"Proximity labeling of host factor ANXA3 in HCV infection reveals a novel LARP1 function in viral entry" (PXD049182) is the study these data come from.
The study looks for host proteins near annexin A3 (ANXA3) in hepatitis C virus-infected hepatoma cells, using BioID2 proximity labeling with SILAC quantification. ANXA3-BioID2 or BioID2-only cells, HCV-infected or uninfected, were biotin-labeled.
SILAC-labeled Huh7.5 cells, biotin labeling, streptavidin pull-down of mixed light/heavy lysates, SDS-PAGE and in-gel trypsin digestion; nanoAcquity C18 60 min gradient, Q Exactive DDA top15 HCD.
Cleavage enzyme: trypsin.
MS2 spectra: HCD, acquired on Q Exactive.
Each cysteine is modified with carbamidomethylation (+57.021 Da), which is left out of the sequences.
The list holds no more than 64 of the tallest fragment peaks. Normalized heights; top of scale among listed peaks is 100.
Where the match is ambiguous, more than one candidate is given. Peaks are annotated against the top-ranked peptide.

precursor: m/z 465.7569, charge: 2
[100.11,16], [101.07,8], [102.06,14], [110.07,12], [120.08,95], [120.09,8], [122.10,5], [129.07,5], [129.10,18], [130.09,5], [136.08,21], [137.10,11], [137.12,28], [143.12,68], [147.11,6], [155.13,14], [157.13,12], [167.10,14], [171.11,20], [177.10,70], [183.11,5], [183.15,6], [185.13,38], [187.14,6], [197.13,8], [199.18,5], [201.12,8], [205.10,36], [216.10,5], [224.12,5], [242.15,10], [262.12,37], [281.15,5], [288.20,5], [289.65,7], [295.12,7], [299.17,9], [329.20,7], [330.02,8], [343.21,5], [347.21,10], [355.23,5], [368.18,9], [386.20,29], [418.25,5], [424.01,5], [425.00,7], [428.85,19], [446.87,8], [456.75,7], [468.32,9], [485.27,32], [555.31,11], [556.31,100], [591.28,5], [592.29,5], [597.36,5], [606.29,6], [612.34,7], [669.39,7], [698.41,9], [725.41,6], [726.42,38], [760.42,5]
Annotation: imm. F (120.08), internal GI-CO (143.12), internal GI (171.11), a2 (177.10), y1 (185.13), b2 (205.10), y2 (242.15), b3 (262.12), y3 (299.17), y4 (386.20), precursor-H2O^2 (456.75), y5 (485.27), y6 (556.31), y7 (669.39), y8 (726.42)
Assignment: GFGIAVSGGR[Label:13C(6)15N(4)] (confidence 99%)
Mods: a heavy SILAC label on R10 | Precursor mass error: +3.7 ppm | Bond coverage: 8 of 9 | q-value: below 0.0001